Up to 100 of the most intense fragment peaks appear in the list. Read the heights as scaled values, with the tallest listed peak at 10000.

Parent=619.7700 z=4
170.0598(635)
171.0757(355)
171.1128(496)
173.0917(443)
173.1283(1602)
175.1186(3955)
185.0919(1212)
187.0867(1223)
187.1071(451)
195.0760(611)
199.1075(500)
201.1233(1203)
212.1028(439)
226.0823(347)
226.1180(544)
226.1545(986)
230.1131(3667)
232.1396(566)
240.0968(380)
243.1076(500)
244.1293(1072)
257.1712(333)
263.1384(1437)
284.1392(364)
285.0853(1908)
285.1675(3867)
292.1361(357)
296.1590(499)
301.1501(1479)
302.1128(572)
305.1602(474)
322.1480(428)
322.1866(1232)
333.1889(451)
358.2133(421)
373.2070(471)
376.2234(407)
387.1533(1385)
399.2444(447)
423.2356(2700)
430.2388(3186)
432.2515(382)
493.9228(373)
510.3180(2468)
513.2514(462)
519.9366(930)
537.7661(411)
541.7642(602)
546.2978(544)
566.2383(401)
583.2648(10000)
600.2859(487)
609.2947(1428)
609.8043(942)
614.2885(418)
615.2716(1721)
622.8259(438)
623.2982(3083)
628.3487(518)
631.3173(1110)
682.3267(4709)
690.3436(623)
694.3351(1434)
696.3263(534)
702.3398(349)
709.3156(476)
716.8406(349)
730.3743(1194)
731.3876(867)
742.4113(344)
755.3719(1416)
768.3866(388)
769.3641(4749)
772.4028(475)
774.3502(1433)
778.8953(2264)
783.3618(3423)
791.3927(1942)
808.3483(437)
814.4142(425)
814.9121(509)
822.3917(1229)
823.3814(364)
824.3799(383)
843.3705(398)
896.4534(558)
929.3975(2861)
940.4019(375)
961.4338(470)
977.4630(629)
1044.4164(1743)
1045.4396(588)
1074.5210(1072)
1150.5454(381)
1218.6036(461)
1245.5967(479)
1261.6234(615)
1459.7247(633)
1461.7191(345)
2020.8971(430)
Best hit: RQPKPSSDEGYWDC[+57.0215]SVC[+57.0215]TFR selected as M+1, 0.90
Modifications: carbamidomethylation on C14 and carbamidomethylation on C17
Chemical formula: C105H155N31O35S2
Residues the ladder does not order: R1-Q2, P3-K4, P5-S6, S7-D8
Ion assignments: 175.1186: y1, 185.0919: int PS, 187.1071: int SV, 226.1180: int QP, 226.1545: int PK, 232.1396: b6^3+, 257.1712: a2, 285.1675: b2, 292.1361: y4^2+, 302.1128: int WD, 305.1602: y2-NH3, 322.1866: y2, 387.1533: int PSSD, 423.2356: y3, 510.3180: b4, 513.2514: b9^2+, 541.7642: b10^2+, 566.2383: y4-NH3, 583.2648: y4, 614.2885: b11-H2O^2+, 615.2716: precursor-NH3^4+, 623.2982: b11^2+, 682.3267: y5, 769.3641: y6, 896.4534: b8, 929.3975: y7, 1044.4164: y8, 1245.5967: b11

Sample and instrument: Material from Homo sapiens was analysed. The sample: material: cultured cells; fraction: HILIC fraction 14. Digestion protease: trypsin. The experiment used HCD for fragmentation.